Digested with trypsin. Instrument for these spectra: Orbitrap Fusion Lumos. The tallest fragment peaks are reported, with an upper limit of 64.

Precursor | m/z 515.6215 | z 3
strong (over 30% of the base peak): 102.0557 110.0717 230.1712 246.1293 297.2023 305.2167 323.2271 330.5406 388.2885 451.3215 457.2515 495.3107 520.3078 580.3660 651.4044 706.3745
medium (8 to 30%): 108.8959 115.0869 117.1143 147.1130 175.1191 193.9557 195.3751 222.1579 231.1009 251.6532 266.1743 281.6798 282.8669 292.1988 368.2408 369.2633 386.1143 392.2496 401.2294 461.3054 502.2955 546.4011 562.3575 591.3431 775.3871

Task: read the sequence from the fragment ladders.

The precursor sits at m/z 515.6215 with charge 3+, so the neutral mass is 1543.843 Da.

y ions in order from the C-terminus, measured from water plus a proton (19.018):
y1 451.3215: +432.3037 = K(+304.21)
y2 580.3660: +129.0445 = E
y3 651.4044: +71.0384 = A
Delta (MH+ - last y): 893.45 = an unresolved gap

Reading the b ions from the N-terminus, with a proton (1.007) as the start:
b1 392.2496: +391.2423 = S with the terminal +304.21
b2 520.3078: +128.0582 = Q
b3 591.3431: +71.0353 = A
b4 706.3745: +115.0314 = D

Given the precursor mass, the b ion at 706.3745 and the y ion at 651.4044 break bonds that are 188.08 apart: a mass that would fit G + M, or S + T

These singly charged ions give only part of the sequence: [TMTpro]-SQAD<188.08>AEK[TMTpro].

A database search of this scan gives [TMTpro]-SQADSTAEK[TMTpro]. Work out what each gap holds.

188.08: ST, 188.080 by calculation
Total: 1543.834 Da calculated, 1543.843 Da from the precursor.

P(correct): 99%
Fragment ions: 451.32 = y1 +K[TMTpro], 580.37 = y2 +E, 651.40 = y3 +A, 392.25 = b1 +[TMTpro]-S, 520.31 = b2 +Q, 591.34 = b3 +A, 706.37 = b4 +D, 562.36 = y2-18, 281.68 = y2-18^2, 502.30 = b2-18, 775.39 = b5-18, 102.06 = imm. E, 305.22 = whole tag